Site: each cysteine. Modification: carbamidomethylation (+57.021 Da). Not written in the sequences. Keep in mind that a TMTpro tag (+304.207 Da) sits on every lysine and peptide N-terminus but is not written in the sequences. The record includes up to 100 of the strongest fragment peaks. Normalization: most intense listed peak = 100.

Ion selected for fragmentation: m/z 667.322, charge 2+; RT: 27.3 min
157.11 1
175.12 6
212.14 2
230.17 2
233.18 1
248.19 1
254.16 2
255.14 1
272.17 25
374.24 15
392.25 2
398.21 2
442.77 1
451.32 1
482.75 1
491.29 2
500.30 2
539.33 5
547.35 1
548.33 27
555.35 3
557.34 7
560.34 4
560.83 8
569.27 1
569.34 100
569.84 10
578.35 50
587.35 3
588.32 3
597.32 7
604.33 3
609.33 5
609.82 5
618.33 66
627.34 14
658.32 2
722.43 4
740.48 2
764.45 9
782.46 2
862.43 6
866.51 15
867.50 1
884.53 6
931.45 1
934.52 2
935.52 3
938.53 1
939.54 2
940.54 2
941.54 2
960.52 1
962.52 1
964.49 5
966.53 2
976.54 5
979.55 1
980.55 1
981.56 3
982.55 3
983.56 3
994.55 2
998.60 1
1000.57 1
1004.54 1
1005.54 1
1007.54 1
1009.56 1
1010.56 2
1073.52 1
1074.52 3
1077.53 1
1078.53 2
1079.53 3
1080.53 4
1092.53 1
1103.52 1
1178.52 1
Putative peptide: S[Phospho]PIRGS[Phospho]PR
P(correct): 0.99
Also possible: none in contention
Calculated monoisotopic mass: 1332.6277 Da
Intensity explained: 26%
Bonds covered: 4 of 7
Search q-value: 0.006
Species: Homo sapiens
Order taken from the database: I3-S6
Fragment annotation:
- 175.12: y1+
- 272.17: y2+
- 862.43: y7+
- 569.27: b2+
- 157.11: y1-H2O+
- 254.16: y2-H2O+
- 255.14: y2-NH3+
- 398.21: y4-H3PO4+
- 764.45: y7-H3PO4+
- 740.48: b4-H3PO4+
- 964.49: b6-H3PO4+
- 482.75: b6-H3PO4++
- 618.33: precursor-H3PO4++
- 658.32: precursor-H2O++

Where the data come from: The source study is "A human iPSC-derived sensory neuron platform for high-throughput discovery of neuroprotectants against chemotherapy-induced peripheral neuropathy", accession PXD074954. Organism: Homo sapiens. Sample conditions: run type: fraction series; extract: Fe-NTA phosphopeptide enrichment; fraction: 7. Proteins were cut into peptides with trypsin. Instrument: Orbitrap Ascend (fragmentation by HCD).